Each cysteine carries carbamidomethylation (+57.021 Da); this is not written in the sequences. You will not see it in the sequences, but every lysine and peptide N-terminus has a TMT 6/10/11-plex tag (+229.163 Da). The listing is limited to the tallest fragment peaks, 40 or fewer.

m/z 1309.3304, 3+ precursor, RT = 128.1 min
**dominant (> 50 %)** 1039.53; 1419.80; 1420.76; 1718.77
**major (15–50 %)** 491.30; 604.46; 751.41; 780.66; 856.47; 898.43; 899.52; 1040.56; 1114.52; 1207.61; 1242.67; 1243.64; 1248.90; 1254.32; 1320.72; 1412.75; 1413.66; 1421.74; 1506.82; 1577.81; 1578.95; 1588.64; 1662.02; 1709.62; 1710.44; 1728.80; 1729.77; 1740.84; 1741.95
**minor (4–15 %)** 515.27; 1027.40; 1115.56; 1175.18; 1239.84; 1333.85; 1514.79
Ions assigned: 491.30 = y4, 515.27 = b3, 604.46 = y5 or b11 2+, 751.41 = y6, 898.43 = y7, 1027.40 = y8, 1039.53 = b9, 1040.56 = b9 13C, 1114.52 = y9, 1115.56 = y9 13C, 1175.18 = y22 2+, 1207.61 = b11, 1242.67 = y10, 1243.64 = y10 13C, 1248.90 = b25-H2O 2+, 1254.32 = y24 2+, 1320.72 = b12, 1333.85 = b27-H2O 2+, 1412.75 = y12, 1413.66 = y12 13C, 1419.80 = b13, 1420.76 = b13 13C, 1506.82 = b14, 1514.79 = b30 2+, 1577.81 = b15, 1588.64 = b31 2+, 1662.02 = b32 2+, 1709.62 = b33-H2O 2+, 1718.77 = b33 2+, 1728.80 = y16, 1729.77 = y16 13C, 1740.84 = b16, 1741.95 = b16 13C
Peptide call: VGEPGQAGNPALVSAYGTGLEGGTTGIQSEFFINTTR
Est. probability: 90%
Lower-ranked matches: n/a
PTMs: only the fixed ones | Formula: C169[13C]4H270N45[15N]O58 | Precursor error: -0.1 ppm | Matched intensity: 88% | Precursor neutral mass: 3924.969 Da | Residues whose order the peaks leave open: V1-E3, P4-N9, P10-A11, G17-E21, G22-T25, G26-I27, N34-R37

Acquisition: Origin (species): Homo sapiens. Recorded for this sample: fraction: 5. Digest: trypsin. The instrument in this experiment was Orbitrap Fusion Lumos; ions were fragmented by CID. Fragment tolerance: 0.5 m/z.